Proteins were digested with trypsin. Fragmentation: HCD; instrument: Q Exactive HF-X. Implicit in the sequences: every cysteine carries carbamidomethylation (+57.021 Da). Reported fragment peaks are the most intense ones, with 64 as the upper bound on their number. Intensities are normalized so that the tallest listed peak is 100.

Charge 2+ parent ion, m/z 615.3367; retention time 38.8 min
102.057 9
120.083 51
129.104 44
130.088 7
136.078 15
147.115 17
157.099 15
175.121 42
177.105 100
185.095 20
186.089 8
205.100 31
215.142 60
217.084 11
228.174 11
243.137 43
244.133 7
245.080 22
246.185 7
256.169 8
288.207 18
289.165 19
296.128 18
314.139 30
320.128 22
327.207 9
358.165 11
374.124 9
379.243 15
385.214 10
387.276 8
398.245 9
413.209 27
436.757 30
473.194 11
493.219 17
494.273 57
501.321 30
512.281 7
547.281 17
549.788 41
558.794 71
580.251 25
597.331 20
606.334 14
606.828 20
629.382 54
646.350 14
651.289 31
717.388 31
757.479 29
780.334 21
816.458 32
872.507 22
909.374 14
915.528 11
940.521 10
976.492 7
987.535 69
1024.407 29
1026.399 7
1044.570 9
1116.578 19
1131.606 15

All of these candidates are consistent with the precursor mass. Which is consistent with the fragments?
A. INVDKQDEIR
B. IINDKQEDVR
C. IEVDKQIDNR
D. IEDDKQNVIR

Choice D (IEDDKQNVIR).

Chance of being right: 0.99
Ion assignments: y_1 175.121, y_2 288.207, y_3 387.276, y_4 501.321, y_5 629.382, y_6 757.479, y_6^2 379.243, y_7 872.507, y_7^2 436.757, y_8 987.535, y_8^2 494.273, y_9 1116.578, y_9^2 558.794, b_2 243.137, b_3 358.165, b_4 473.194, y_9-H2O^2 549.788, a_2 215.142, parent-H2O^2 606.334, parent-NH3^2 606.828, internal ED-CO 217.084, internal DK 244.133, internal ED 245.080, internal NVI 327.207, Imm-E 102.057